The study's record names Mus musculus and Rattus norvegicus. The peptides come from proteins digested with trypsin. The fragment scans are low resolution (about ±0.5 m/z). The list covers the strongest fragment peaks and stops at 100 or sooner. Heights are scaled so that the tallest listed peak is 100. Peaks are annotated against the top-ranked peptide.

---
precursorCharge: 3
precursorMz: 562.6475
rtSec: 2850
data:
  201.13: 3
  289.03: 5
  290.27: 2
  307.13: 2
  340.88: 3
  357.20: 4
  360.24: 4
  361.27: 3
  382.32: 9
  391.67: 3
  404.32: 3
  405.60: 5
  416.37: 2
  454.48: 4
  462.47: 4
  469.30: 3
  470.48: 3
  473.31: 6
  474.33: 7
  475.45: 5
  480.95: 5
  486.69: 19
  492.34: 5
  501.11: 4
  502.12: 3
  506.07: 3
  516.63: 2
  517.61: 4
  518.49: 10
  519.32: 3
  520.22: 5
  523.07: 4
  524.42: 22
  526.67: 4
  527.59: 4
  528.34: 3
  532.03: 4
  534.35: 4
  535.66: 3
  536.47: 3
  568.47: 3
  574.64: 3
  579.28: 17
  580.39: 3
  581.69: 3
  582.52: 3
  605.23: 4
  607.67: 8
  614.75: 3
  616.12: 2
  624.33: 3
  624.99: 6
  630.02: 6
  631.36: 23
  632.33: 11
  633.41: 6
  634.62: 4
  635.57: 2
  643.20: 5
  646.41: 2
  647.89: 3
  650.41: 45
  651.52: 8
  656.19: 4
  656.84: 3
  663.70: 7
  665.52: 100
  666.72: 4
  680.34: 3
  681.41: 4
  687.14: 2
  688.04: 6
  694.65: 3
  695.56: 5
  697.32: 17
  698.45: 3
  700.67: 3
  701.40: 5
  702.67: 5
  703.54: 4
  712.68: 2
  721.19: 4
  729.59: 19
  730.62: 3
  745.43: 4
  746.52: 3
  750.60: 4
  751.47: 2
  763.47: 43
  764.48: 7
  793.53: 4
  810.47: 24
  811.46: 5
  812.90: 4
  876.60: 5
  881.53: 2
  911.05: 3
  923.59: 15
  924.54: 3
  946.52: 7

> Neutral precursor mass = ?
Subtract 1.00728 from the m/z and multiply the result by 3: 1684.921 Da.

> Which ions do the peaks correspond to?
201.13,a2
307.13,y2
357.20,b3
382.32,y6^2
492.34,y3
524.42,y13^3
579.28,y4
580.39,y4 iso1
650.41,y5
651.52,y5 iso1
665.52,y11^2
697.32,b6
698.45,b6 iso1
729.59,y12^2
763.47,y6
764.48,y6 iso1
810.47,b7
811.46,b7 iso1
876.60,y7
923.59,b8
924.54,b8 iso1

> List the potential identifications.
DLKPENLLLASK[Carbamidomethyl]C[Carbamidomethyl]K
Certainty: 0.90